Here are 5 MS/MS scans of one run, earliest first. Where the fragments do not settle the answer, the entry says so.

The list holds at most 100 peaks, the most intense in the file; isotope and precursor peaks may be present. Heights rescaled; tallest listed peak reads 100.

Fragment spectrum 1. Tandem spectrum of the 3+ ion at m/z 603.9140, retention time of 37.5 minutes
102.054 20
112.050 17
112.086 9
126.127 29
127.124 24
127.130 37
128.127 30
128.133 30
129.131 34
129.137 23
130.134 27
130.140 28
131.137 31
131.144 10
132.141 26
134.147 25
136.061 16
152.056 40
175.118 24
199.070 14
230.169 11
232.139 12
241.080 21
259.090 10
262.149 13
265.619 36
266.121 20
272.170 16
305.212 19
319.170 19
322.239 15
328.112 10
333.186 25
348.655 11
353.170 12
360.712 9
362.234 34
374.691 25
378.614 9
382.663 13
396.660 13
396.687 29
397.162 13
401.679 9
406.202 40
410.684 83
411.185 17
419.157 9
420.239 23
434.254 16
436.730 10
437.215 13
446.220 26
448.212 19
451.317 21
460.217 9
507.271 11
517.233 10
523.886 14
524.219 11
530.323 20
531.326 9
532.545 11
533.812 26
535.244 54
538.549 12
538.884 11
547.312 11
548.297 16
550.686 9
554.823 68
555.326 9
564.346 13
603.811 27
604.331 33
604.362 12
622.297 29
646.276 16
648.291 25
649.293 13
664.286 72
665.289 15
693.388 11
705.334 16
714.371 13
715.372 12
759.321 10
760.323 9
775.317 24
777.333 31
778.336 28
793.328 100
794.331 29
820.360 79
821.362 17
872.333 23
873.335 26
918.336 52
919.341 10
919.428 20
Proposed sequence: [TMTpro]-DSDT[Phospho]DVEEESSGR [very strong, 98%]
Bonds covered: 11 of 12
What each peak is:
102.054	imm. E
112.086	imm. R-NH3
126.127	tag reporter
127.124	tag reporter
127.130	tag reporter
128.127	tag reporter
128.133	tag reporter
129.131	tag reporter
129.137	tag reporter
130.134	tag reporter
130.140	tag reporter
131.137	tag reporter
131.144	tag reporter
132.141	tag reporter
134.147	tag reporter
175.118	y1
232.139	y2
305.212	cleaved tag
319.170	y3
406.202	y4
420.239	b1
507.271	b2
517.233	y5-H2O
535.244	y5
622.297	b3
646.276	y6-H2O
664.286	y6
665.289	y6 iso1
705.334	b4-H3PO4
775.317	y7-H2O
793.328	y7
794.331	y7 iso1
820.360	b5-H3PO4
821.362	b5-H3PO4 iso1
918.336	b5
919.341	b5 iso1
919.428	b6-H3PO4

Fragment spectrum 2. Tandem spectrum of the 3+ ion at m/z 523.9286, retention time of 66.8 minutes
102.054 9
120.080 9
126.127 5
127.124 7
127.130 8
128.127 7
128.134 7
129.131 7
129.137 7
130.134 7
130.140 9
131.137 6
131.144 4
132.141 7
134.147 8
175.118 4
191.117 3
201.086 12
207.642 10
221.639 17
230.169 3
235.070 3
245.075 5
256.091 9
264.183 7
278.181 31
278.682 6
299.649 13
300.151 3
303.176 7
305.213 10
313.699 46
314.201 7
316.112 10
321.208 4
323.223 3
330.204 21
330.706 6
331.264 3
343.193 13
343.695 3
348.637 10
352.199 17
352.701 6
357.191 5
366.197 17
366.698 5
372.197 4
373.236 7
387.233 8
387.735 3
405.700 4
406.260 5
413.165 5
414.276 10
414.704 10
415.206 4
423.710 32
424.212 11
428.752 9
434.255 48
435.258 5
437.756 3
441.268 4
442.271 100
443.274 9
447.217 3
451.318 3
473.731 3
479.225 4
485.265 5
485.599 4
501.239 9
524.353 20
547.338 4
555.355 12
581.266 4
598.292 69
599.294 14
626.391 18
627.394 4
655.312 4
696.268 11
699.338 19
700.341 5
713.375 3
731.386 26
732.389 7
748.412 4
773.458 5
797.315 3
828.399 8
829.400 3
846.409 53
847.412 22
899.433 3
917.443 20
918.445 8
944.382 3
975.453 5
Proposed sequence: [TMTpro]-HIAFTPES[Phospho]QR [very strong, 98%]
Bonds covered: 7 of 9
What each peak is:
102.054	imm. E
120.080	imm. F
126.127	tag reporter
127.124	tag reporter
127.130	tag reporter
128.127	tag reporter
128.134	tag reporter
129.131	tag reporter
129.137	tag reporter
130.134	tag reporter
130.140	tag reporter
131.137	tag reporter
131.144	tag reporter
132.141	tag reporter
134.147	tag reporter
175.118	y1
221.639	b1++
278.181	b2++
278.682	b2++ iso1
299.649	y5-H3PO4++
300.151	y5-H3PO4++ iso1
303.176	y2
305.213	cleaved tag
313.699	b3++
314.201	b3++ iso1
348.637	y5++
372.197	y3-H3PO4
387.233	b4++
387.735	b4++ iso1
414.276	a1
423.710	y7-H3PO4++
424.212	y7-H3PO4++ iso1
428.752	b5-H2O++
437.756	b5++
442.271	b1
443.274	b1 iso1
501.239	y4-H3PO4
555.355	b2
598.292	y5-H3PO4
599.294	y5-H3PO4 iso1
626.391	b3
627.394	b3 iso1
696.268	y5
699.338	y6-H3PO4
700.341	y6-H3PO4 iso1
773.458	b4
797.315	y6
846.409	y7-H3PO4
847.412	y7-H3PO4 iso1
917.443	y8-H3PO4
918.445	y8-H3PO4 iso1
944.382	y7

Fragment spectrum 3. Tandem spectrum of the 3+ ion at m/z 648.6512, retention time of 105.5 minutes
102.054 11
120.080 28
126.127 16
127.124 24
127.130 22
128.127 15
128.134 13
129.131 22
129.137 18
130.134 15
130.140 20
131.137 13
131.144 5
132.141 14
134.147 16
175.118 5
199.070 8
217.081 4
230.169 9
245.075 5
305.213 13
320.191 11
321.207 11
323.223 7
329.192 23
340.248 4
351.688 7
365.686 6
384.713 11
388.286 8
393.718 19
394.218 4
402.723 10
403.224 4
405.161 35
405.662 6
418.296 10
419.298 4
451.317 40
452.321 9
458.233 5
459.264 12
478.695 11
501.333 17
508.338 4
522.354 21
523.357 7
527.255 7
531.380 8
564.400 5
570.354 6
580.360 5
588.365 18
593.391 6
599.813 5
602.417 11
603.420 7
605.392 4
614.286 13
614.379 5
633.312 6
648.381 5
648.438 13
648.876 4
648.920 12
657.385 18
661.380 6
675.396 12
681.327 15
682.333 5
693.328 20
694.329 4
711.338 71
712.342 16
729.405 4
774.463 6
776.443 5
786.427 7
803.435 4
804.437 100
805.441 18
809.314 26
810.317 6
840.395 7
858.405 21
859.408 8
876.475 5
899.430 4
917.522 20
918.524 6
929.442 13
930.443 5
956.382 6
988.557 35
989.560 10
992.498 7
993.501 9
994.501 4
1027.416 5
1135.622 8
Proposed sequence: [TMTpro]-PVSSELAFPSS[Phospho]EPGR [strong, 85%]; [TMTpro]-PVSSELAFPS[Phospho]SEPGR [very weak, 15%]
Bonds covered: 10 of 14
What each peak is (best match):
102.054	imm. E
120.080	imm. F
126.127	tag reporter
127.124	tag reporter
127.130	tag reporter
128.127	tag reporter
128.134	tag reporter
129.131	tag reporter
129.137	tag reporter
130.134	tag reporter
130.140	tag reporter
131.137	tag reporter
131.144	tag reporter
132.141	tag reporter
134.147	tag reporter
175.118	y1
199.070	int SE-H2O
217.081	int SE
305.213	cleaved tag
329.192	y3
405.161	y7++
405.662	y7++ iso1
458.233	y4
478.695	y8++
501.333	b2
527.255	y5-H3PO4
570.354	b3-H2O
588.365	b3
614.286	y6-H3PO4
657.385	b4-H2O
675.396	b4
711.338	y7-H3PO4
712.342	y7-H3PO4 iso1
776.443	a5
786.427	b5-H2O
804.437	b5
805.441	b5 iso1
809.314	y7
810.317	y7 iso1
858.405	y8-H3PO4
859.408	y8-H3PO4 iso1
917.522	b6
918.524	b6 iso1
929.442	y9-H3PO4
930.443	y9-H3PO4 iso1
956.382	y8
988.557	b7
989.560	b7 iso1
1027.416	y9
1135.622	b8

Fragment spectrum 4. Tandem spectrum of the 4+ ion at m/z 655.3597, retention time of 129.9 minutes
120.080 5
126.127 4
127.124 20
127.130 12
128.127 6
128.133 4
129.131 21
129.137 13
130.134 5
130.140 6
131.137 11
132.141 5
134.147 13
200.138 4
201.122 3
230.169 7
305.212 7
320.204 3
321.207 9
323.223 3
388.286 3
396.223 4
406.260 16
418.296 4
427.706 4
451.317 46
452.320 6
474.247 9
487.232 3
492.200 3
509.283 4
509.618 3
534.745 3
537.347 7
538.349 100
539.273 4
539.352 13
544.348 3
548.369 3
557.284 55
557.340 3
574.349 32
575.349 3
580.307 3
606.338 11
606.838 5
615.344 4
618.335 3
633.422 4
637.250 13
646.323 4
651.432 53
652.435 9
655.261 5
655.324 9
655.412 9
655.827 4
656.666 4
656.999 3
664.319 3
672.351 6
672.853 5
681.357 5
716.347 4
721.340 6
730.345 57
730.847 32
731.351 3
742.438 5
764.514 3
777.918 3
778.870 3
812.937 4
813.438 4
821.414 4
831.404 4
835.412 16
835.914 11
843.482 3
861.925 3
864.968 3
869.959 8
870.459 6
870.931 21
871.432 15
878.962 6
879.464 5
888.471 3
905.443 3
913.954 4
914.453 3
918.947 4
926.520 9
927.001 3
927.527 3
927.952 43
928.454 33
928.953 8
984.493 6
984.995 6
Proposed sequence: [TMTpro]-TPAPATT[Phospho]PSHNPLANILSK[TMTpro] [moderate, 80%]; [TMTpro]-TPAPATTPS[Phospho]HNPLANILSK[TMTpro] [very weak, 15%]
What each peak is (best match):
126.127	tag reporter
127.124	tag reporter
127.130	tag reporter
128.127	tag reporter
128.133	tag reporter
129.131	tag reporter
129.137	tag reporter
130.134	tag reporter
130.140	tag reporter
131.137	tag reporter
132.141	tag reporter
134.147	tag reporter
201.122	int LS
305.212	cleaved tag
396.223	int NPLA
406.260	b1
451.317	y1
452.320	y1 iso1
538.349	y2
539.352	y2 iso1
574.349	b3
575.349	b3 iso1
633.422	y3-H2O
646.323	int PSHNPL
651.432	y3
652.435	y3 iso1
664.319	b10-H2O++
681.357	b11-H3PO4++
721.340	b11-H2O++
730.345	b11++
730.847	b11++ iso1
731.351	b11++ iso2
742.438	b5
764.514	y4
778.870	b12++
835.412	b13++
835.914	b13++ iso1
843.482	b6
861.925	b14-H2O++
870.931	b14++
871.432	b14++ iso1
878.962	b15-H3PO4++
879.464	b15-H3PO4++ iso1
888.471	y13++
918.947	b15-H2O++
926.520	b7-H3PO4
927.527	b7-H3PO4 iso1
927.952	b15++
928.454	b15++ iso1
928.953	b15++ iso2
984.493	b16++
984.995	b16++ iso1

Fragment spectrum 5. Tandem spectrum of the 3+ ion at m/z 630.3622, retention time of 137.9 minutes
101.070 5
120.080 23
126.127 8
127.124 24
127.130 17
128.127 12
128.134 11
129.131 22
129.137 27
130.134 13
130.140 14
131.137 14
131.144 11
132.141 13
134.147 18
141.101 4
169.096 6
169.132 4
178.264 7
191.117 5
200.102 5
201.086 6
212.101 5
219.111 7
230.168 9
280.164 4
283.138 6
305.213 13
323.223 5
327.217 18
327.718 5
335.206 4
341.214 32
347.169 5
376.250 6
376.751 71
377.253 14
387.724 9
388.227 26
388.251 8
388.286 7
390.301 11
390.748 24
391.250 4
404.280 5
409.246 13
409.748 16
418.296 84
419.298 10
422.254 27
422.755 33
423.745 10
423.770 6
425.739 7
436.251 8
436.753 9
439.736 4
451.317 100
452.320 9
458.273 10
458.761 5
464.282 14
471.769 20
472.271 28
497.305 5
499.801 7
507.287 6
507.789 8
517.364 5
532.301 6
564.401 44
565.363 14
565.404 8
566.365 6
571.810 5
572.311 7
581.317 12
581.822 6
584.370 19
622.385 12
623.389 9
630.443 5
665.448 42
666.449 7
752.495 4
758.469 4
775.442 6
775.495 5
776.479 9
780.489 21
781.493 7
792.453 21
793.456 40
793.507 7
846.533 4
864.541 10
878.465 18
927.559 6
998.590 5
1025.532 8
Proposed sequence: [TMTpro]-LPS[Phospho]PVFAQTLK[TMTpro] [very strong, 98%]
Bonds covered: 7 of 10
What each peak is:
101.070	imm. Q
120.080	imm. F
126.127	tag reporter
127.124	tag reporter
127.130	tag reporter
128.127	tag reporter
128.134	tag reporter
129.131	tag reporter
129.137	tag reporter
130.134	tag reporter
130.140	tag reporter
131.137	tag reporter
131.144	tag reporter
132.141	tag reporter
134.147	tag reporter
305.213	cleaved tag
347.169	int FAQ
388.251	y4-H2O++
390.301	a1
418.296	b1
419.298	b1 iso1
423.770	y5-H2O++
451.317	y1
452.320	y1 iso1
497.305	y6-H2O++
564.401	y2
565.404	y2 iso1
584.370	b3-H3PO4
665.448	y3
666.449	y3 iso1
775.495	y4-H2O
776.479	y4-NH3
780.489	b5-H3PO4
781.493	b5-H3PO4 iso1
793.507	y4
846.533	y5-H2O
864.541	y5
878.465	b5
927.559	b6-H3PO4
998.590	b7-H3PO4
1025.532	b6

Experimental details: The sample: fraction: 1. enzyme=trypsin. Fragmentation type: HCD.